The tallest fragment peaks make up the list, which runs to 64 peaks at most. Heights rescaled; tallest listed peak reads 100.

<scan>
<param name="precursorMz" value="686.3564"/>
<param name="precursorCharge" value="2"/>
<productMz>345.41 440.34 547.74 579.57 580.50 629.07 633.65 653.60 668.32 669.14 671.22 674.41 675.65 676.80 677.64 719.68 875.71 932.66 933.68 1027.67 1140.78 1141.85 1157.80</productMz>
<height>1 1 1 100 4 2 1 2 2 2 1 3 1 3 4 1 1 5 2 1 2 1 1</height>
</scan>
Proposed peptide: DVPGAGGVM[Oxidation]QVIGR
Match probability: 0.99
Modified residues: oxidation on M9
Chemical formula: C57H98N18O19S
Precursor error: +0.4 ppm
Intensity explained: 81%
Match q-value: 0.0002
Stretches of unproven order: D1-V2, P3-A5, G6-V11, I12-R14
Labelled peaks: 579.57 [y12^2+]; 932.66 [y9]; 677.64 [prec-H2O^2+]; 933.68 [y9 13C]; 440.34 [b5]; 1027.67 [b11]; 345.41 [y3]

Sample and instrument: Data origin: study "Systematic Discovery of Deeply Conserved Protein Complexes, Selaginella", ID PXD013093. The biological source of the sample is Selaginella moellendorffii. The protease here was trypsin. For these measurements the instrument was Orbitrap Fusion Lumos. Fragment m/z values are accurate only to about 0.5.